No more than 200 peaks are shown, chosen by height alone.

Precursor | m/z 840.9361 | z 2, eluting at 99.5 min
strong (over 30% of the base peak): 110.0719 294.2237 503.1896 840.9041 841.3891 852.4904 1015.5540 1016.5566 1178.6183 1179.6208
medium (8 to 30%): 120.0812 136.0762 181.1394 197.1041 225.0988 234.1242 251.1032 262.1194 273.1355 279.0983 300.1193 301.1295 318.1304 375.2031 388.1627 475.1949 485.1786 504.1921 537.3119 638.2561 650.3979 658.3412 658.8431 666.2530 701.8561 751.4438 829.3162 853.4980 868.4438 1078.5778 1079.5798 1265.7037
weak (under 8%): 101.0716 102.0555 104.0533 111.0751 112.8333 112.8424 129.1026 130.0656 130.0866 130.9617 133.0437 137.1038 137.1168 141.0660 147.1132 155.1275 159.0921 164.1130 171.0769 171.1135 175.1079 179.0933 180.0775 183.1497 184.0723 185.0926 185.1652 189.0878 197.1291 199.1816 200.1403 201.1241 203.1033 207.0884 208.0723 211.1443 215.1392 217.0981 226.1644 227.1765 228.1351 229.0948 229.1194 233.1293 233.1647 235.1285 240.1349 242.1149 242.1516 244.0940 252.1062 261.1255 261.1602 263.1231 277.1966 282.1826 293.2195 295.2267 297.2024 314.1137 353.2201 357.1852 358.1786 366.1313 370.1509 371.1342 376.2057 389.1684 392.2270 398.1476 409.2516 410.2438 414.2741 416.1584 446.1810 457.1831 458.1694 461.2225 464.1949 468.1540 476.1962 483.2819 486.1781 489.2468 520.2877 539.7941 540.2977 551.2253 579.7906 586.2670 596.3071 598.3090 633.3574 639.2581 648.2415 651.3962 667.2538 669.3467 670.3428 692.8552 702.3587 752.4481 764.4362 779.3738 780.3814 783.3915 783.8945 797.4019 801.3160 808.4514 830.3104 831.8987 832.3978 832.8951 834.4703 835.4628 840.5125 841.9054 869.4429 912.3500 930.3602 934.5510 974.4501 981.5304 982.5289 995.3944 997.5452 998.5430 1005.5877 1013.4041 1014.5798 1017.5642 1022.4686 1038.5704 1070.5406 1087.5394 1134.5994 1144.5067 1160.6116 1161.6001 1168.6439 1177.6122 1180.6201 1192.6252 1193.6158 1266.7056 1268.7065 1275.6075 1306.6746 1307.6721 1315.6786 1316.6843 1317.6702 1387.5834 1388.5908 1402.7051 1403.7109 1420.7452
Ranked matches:
* NFINNPLAQADWAAK(+8) | very strong
PTMs: a heavy SILAC label on K15
Bonds covered: 13 of 14
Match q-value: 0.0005
Protein's organism: Homo sapiens
Measured neutral mass: 1679.858 Da
Peak assignments: 101.0716 is immonium Q, 120.0812 is immonium F, 137.1168 is y1-H2O, 155.1275 is y1, 159.0921 is immonium W, 226.1644 is y2, 234.1242 is a2, 235.1285 is a2 M+1, 262.1194 is b2, 263.1231 is b2 M+1, 297.2024 is y3, 358.1786 is b3-NH3, 375.2031 is b3, 376.2057 is b3 M+1, 483.2819 is y4, 489.2468 is b4, 539.7941 is y10^2+, 540.2977 is y10^2+ M+1, 586.2670 is b5-NH3, 598.3090 is y5, 669.3467 is y6, 780.3814 is y7-NH3, 797.4019 is y7, 868.4438 is y8, 869.4429 is y8 M+1, 981.5304 is y9, 982.5289 is y9 M+1, 1078.5778 is y10, 1079.5798 is y10 M+1, 1192.6252 is y11, 1306.6746 is y12, 1307.6721 is y12 M+1

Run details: The sample derives from Homo sapiens. Recorded for this sample: strain: MKN-74; material: cells; health: stomach cancer; fraction: fraction 7. The proteins were cleaved with trypsin. The instrument was Q Exactive, and the fragmentation method was HCD.